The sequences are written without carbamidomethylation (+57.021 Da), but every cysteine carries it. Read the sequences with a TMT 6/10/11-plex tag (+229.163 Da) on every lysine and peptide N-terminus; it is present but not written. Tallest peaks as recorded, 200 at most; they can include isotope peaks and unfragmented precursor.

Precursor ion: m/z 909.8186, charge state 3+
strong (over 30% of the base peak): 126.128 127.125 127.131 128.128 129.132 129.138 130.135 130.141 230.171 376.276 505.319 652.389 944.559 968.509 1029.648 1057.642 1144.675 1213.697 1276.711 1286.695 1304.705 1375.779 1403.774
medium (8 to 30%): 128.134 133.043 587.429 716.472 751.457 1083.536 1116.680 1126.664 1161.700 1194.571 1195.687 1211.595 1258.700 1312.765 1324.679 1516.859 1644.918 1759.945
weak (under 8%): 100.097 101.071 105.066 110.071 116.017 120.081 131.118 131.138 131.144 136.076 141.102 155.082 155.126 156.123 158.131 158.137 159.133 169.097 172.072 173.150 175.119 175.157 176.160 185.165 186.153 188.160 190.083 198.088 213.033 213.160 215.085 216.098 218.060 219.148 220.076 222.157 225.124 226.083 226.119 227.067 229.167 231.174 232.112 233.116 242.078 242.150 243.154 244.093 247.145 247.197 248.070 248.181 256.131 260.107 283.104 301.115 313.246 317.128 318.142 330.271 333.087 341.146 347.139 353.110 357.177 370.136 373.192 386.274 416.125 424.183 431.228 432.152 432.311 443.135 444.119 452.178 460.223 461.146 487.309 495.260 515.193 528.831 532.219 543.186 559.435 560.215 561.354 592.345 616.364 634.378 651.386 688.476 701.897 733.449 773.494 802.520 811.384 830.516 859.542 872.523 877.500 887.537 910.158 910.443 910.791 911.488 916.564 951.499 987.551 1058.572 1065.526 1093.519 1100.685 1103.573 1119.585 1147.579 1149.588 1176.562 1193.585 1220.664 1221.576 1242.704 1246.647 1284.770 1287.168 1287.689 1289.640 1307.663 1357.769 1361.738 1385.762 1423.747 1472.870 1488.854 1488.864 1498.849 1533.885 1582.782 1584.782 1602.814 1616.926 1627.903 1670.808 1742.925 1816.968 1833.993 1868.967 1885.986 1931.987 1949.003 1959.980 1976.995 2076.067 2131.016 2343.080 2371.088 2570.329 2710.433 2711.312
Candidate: KEGGGGISCVLQDGCVFEK, almost certain, 99%
PTMs: only the fixed ones
Precursor error: -0.0 ppm
From protein: Oxygen-dependent coproporphyrinogen-III oxidase, mitochondrial (CPOX, P36551)
Position in protein: 184-202
Organism: Homo sapiens
Measured neutral mass: 2726.434 Da
Residues the ladder does not order: none
Interpreted peaks: 1304.71 -> b9 | 1276.71 -> a9 | 1403.77 -> b10 | 129.13 -> tag reporter | 230.17 -> whole tag | 376.28 -> y1 | 652.39 -> y3 | 1144.68 -> b8 | 130.14 -> tag reporter | 127.13 -> tag reporter | 1029.65 -> a7 | 128.13 -> tag reporter | 129.14 -> tag reporter | 126.13 -> tag reporter | 1057.64 -> b7 | 127.13 -> tag reporter | 130.14 -> tag reporter | 944.56 -> b6 | 968.51 -> y6 | 1375.78 -> a10 | 505.32 -> y2 | 1286.70 -> b9-H2O | 128.13 -> tag reporter | 1516.86 -> b11 | 1083.54 -> y7 | 751.46 -> y4 | 1759.95 -> b13 | 1211.60 -> y8 | 1126.66 -> b8-H2O | 716.47 -> b2 | 1324.68 -> y9 | 1194.57 -> y8-NH3 | 133.04 -> imm. C(cam) | 1116.68 -> a8 | 1644.92 -> b12 | 587.43 -> b1 | 232.11 -> int(CV-CO) | 911.49 -> y5 | 248.07 -> int(SC) | 887.54 -> b5 | 916.56 -> a6 | 260.11 -> int(CV) | 347.14 -> int(SCV) | 242.15 -> int(LQ) | 333.09 -> int(DGC) | 1949.00 -> a15 | 101.07 -> imm. Q | 244.09 -> int(QD) | 688.48 -> a2 | 1193.59 -> y8-H2O | 830.52 -> b4 | 231.17 -> whole tag M+1 | 301.12 -> int(QDG) | 1488.86 -> a11 | 487.31 -> y2-H2O | 1816.97 -> b14 | 773.49 -> b3 | 559.44 -> a1 | 120.08 -> imm. F | 218.06 -> int(GC) | 357.18 -> int(LQD) | 131.14 -> tag reporter | 185.17 -> int(VL-CO) | 1977.00 -> b15 | 1423.75 -> y10 | 859.54 -> a5 | 1742.93 -> b13-NH3 | 432.15 -> int(DGCV) | 1385.76 -> b10-H2O | 317.13 -> int(GCV) | 1616.93 -> a12 | 131.14 -> tag reporter | 461.15 -> int(QDGC) | 1287.69 -> b9-H2O M+1 | 802.52 -> a4 | 634.38 -> y3-H2O | 373.19 -> int(CVL) | 213.16 -> int(VL) | 460.22 -> int(ISCV) | 1498.85 -> b11-H2O | 1670.81 -> y12 | 219.15 -> int(VF-CO) | 2076.07 -> b16 | 1959.98 -> b15-NH3 | 220.08 -> int(SC-CO) | 1307.66 -> y9-NH3 | 233.12 -> int(CV-CO) M+1 | 216.10 -> int(QD-CO) | 1065.53 -> y7-H2O | 247.15 -> int(VF) | 172.07 -> int(GGG) | 733.45 -> y4-H2O | 1627.90 -> b12-NH3 | 243.15 -> int(LQ) M+1

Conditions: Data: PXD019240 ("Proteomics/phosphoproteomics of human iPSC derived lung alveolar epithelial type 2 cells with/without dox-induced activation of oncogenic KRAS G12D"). The sample was obtained from Homo sapiens. Recorded for this sample: strain: iPSC line with NKX2-1 GFP and SFTPC tdTomato reporters; material: iPSC-derived alveolar epithelial type 2 cells; genotype: doxycycline-inducible KRAS G12D in AAVS1; extract: whole proteome; tmt mix: doxycycline vs vehicle. The sample was digested using trypsin. Tandem mass spectra were obtained on Q Exactive HF-X. Note that fragments of known charge are reported as if singly charged.